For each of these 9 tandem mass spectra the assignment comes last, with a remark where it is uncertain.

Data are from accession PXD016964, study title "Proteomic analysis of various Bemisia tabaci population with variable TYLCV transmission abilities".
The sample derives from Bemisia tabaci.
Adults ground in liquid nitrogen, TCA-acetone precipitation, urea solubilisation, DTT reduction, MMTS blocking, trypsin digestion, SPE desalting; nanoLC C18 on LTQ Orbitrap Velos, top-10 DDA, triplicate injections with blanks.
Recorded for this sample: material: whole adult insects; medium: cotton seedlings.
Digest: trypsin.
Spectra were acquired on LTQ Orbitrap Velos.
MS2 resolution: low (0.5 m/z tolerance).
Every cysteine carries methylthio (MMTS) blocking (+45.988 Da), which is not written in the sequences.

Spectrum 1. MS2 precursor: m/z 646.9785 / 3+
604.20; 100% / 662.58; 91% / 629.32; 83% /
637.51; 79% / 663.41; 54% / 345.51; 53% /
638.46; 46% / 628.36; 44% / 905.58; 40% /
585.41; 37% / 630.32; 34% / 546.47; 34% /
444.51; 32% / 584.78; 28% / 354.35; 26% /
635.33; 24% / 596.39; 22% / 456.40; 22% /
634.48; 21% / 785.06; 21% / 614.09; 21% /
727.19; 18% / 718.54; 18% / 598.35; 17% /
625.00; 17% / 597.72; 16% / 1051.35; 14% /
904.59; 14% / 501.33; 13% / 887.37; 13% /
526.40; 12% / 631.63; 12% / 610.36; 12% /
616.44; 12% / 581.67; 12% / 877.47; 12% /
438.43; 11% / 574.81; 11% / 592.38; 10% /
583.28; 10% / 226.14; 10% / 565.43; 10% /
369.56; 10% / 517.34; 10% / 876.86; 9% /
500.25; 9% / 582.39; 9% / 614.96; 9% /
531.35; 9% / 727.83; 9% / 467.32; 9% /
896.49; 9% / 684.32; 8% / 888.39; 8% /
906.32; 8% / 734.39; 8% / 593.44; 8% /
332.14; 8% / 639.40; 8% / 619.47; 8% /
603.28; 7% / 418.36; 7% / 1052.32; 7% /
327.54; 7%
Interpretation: not identified

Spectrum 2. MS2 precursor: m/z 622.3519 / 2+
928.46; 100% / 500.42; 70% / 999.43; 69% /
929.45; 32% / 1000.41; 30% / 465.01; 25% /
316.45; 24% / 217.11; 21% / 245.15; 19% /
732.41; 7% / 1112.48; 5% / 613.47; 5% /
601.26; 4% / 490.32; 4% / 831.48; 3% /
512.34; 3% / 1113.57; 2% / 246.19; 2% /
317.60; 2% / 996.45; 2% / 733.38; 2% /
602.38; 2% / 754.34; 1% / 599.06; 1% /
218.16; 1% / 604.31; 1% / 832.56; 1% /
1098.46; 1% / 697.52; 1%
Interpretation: MLAGIIHYPTK 60%
Fragment annotation: 217.11 a2 | 245.15 b2 | 465.01 y8²⁺ | 490.32 y4-H2O | 500.42 y9²⁺ | 613.47 parent-H2O²⁺ | 928.46 y8 | 929.45 y8+i | 996.45 b9 | 999.43 y9 | 1000.41 y9+i | 1112.48 y10 | 1113.57 y10+i

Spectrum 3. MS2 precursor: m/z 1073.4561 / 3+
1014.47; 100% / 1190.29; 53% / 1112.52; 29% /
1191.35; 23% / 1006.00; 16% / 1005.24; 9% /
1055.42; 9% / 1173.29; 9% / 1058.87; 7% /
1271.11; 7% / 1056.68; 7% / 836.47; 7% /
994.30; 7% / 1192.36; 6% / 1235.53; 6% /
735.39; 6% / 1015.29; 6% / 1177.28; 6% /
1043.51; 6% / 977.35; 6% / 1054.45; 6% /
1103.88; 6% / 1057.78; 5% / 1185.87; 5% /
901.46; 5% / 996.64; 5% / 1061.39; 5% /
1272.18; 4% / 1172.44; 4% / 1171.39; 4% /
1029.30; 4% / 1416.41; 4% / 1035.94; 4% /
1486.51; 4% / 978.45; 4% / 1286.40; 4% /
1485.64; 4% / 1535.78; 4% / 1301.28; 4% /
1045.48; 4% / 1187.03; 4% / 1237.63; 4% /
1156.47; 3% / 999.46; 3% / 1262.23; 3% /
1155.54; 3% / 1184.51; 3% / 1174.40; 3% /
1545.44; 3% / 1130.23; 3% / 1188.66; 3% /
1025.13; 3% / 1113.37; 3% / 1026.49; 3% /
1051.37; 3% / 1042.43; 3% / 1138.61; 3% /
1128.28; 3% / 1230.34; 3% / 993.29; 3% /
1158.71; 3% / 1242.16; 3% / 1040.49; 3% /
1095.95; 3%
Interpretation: unassigned

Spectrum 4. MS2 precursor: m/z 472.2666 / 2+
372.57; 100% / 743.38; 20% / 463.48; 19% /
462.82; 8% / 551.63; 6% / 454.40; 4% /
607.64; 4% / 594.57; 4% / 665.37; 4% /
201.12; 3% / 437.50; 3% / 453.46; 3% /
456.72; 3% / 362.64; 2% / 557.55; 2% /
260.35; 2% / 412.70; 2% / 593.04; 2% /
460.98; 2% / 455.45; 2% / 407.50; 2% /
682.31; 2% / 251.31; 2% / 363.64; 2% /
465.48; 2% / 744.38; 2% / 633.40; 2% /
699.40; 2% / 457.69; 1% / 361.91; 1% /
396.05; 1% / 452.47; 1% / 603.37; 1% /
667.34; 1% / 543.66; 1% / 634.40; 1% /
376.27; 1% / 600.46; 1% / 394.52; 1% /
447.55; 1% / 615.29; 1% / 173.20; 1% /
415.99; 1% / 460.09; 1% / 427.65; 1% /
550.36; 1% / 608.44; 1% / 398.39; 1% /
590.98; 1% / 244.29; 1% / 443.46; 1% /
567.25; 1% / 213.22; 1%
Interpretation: unassigned

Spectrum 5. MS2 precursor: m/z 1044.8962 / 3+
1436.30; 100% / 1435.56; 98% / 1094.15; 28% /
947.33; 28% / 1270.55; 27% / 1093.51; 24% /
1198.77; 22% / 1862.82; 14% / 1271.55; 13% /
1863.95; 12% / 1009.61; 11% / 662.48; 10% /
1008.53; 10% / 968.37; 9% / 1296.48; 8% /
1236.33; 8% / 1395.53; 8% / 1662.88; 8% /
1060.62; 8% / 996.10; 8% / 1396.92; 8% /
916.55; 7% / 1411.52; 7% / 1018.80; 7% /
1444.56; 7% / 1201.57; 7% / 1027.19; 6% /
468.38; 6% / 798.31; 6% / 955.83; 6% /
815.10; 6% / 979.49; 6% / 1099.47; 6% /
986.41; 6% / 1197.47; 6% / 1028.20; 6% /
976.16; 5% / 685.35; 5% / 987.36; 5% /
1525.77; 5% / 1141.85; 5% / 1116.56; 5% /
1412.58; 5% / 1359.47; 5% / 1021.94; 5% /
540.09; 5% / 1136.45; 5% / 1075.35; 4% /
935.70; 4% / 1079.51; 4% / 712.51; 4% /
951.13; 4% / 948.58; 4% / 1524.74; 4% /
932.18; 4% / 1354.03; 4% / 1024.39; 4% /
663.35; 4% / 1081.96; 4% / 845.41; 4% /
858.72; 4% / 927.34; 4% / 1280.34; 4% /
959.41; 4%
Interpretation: no confident match

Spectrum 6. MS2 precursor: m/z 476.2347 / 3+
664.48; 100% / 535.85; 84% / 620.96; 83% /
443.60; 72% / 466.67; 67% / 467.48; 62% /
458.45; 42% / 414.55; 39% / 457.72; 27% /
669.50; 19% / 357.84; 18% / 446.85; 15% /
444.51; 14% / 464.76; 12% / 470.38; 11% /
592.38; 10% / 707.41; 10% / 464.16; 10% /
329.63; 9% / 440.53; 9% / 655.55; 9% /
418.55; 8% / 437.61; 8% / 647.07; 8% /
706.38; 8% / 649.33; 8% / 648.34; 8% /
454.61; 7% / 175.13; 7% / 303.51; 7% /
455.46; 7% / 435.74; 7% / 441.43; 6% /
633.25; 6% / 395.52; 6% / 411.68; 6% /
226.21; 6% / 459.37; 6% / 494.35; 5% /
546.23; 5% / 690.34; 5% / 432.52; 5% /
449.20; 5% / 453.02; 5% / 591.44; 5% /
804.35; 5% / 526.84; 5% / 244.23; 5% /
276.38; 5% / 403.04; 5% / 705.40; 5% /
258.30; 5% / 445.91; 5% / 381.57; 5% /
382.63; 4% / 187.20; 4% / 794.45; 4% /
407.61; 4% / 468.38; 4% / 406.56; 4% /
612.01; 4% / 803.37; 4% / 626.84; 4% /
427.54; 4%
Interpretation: VSGIHGDKSQNER 90%
Monoisotopic mass: 1425.6961 Da
Precursor mass error: -9.6 ppm
Share of listed intensity explained: 49%
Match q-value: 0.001
From protein: RNA helicase (BEMITA_LOCUS7577, A0A9P0CBT6)
Protein's organism: Bemisia tabaci
Fragment annotation: 175.13 y1 | 187.20 b2 | 244.23 b3 | 357.84 y9³⁺ | 414.55 y11³⁺ | 443.60 y12³⁺ | 470.38 parent-H2O³⁺ | 494.35 b5 | 535.85 y9²⁺ | 546.23 y4 | 592.38 y10²⁺ | 620.96 y11²⁺ | 626.84 b12²⁺ | 633.25 y5 | 655.55 y12-H2O²⁺ | 664.48 y12²⁺ | 794.45 b8

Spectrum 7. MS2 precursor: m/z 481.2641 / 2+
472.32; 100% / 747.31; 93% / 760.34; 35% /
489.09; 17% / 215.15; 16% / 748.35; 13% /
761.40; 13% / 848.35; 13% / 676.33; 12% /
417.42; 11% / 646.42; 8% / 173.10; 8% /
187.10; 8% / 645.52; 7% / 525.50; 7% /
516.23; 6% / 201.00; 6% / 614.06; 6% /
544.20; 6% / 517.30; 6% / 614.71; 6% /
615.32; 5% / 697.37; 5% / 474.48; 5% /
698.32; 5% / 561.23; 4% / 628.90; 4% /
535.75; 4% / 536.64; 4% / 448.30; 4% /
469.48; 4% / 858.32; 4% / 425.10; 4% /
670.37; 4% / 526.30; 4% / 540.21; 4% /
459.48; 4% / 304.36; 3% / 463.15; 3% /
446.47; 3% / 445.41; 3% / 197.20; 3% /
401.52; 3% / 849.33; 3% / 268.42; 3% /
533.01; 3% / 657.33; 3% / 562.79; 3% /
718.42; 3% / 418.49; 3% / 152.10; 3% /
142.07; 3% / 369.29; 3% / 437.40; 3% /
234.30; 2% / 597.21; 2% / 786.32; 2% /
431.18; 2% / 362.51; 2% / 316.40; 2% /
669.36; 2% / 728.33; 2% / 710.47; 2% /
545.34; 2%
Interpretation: LTADDVLSK 98%
Monoisotopic mass: 960.5128 Da
Precursor mass error: +0.9 ppm
Share of listed intensity explained: 52%
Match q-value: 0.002
From protein: Pyruvate carboxylase (BEMITA_LOCUS11534, A0A7S5HG27)
Protein's organism: Bemisia tabaci
Fragment annotation: 187.10 a2 | 197.20 b2-H2O | 215.15 b2 | 472.32 parent-H2O²⁺ | 516.23 b5 | 561.23 y5 | 597.21 b6-H2O | 615.32 b6 | 676.33 y6 | 728.33 b7 | 747.31 y7 | 748.35 y7+i | 848.35 y8 | 849.33 y8+i

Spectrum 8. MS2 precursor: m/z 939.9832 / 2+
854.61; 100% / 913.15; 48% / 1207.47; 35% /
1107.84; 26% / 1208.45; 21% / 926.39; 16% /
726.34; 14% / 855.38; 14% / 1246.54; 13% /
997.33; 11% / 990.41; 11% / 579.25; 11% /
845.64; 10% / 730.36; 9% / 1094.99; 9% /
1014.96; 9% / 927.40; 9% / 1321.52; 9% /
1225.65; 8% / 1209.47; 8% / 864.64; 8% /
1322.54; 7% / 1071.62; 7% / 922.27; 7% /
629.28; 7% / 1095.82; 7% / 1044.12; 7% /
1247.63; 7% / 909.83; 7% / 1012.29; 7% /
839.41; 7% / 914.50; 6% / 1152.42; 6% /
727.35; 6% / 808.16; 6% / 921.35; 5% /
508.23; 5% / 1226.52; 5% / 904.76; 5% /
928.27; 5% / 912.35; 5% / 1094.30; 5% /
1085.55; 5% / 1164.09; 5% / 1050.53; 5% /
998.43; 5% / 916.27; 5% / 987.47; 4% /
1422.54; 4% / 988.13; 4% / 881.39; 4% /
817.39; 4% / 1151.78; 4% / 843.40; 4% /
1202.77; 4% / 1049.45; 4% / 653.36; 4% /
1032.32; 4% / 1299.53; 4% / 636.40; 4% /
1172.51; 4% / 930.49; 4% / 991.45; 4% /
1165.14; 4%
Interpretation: none found

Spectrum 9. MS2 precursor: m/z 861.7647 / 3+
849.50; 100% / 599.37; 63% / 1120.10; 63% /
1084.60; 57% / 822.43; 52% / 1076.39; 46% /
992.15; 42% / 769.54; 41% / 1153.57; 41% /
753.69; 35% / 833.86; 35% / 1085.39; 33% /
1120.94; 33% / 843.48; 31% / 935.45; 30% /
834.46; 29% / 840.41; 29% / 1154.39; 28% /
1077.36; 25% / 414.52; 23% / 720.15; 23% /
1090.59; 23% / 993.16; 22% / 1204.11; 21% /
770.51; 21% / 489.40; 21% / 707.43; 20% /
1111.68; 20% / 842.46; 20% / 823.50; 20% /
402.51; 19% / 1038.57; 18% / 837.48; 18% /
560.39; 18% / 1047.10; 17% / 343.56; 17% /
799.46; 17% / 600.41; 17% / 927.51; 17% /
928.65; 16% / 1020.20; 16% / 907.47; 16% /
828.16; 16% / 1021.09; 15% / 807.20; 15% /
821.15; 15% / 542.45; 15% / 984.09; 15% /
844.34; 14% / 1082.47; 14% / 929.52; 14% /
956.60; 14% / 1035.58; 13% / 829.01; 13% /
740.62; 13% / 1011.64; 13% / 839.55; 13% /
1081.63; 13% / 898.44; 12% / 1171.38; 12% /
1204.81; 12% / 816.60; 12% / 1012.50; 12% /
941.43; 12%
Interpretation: unknown